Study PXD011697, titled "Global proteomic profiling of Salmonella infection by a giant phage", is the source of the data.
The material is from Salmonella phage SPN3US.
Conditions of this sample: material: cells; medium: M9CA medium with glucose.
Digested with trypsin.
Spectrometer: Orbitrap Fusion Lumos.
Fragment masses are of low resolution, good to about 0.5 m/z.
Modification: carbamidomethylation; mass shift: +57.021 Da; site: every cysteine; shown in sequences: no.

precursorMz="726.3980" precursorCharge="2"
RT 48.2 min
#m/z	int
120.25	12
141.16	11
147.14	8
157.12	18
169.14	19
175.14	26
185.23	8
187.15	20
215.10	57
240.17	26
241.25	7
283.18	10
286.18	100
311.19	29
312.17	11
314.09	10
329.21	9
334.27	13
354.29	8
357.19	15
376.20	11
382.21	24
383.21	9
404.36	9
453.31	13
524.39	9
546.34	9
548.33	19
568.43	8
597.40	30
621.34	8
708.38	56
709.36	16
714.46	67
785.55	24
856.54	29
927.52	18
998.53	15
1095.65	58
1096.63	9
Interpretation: AE[+14.0157]AAPAAAAPAAATGVK - highly likely
Precursor mass error: +2.4 ppm
Explained intensity: 55%
Backbone bonds with an ion: 11 of 16
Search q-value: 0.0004
Measured neutral mass: 1450.781 Da
Stretches of unproven order: A1-E2, P10-A11, T14-V16
Identified fragments: {"y1": 147.14, "a2": 187.15, "b2": 215.10, "b3": 286.18, "a4": 329.21, "b4": 357.19, "y4": 404.36, "y6": 546.34, "y13^2": 548.33, "a7": 568.43, "y8": 714.46, "y9": 785.55, "y10": 856.54, "y11": 927.52, "y12": 998.53, "y13": 1095.65, "y13+i": 1096.63}